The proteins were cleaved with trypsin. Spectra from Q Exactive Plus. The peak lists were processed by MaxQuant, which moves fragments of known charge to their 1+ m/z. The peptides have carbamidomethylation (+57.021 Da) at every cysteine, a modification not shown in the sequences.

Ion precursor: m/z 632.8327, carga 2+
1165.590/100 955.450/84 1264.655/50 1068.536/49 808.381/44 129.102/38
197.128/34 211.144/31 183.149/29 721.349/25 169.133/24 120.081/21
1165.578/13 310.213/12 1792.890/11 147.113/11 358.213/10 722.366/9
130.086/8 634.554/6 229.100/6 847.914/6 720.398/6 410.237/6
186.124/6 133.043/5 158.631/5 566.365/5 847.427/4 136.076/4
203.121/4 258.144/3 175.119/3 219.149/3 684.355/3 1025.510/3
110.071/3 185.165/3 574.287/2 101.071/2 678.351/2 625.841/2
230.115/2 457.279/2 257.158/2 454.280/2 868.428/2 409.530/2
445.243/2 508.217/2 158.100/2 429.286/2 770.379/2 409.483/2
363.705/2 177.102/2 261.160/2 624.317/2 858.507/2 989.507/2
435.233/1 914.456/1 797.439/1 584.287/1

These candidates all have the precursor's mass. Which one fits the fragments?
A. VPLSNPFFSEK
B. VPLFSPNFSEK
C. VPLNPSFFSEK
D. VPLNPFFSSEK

Option B, VPLFSPNFSEK. Match counts for b and y ions: 8 for A, 10 for B, 7 for C and 7 for D.

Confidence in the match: very strong, 99%
Matched peaks:
* 147.113 = y1 +K
* 721.349 = y6
* 808.381 = y7 +S
* 955.450 = y8 +F
* 1068.536 = y9 +L
* 1165.590 = y10 +P
* 197.128 = b2 +VP
* 310.213 = b3 +L
* 457.279 = b4 +F
* 989.507 = b9
* 129.102 = y1-H2O
* 130.086 = y1-NH3
* 258.144 = y2-H2O
* 574.287 = y10-H2O^2
* 169.133 = a2
* 429.286 = a4
* 624.317 = precursor-NH3^2
* 1264.655 = precursor
* 183.149 = int(PL-CO)
* 211.144 = int(PL)
* 261.160 = int(LF)
* 358.213 = int(PLF)
* 445.243 = int(PLFS)
* 120.081 = imm F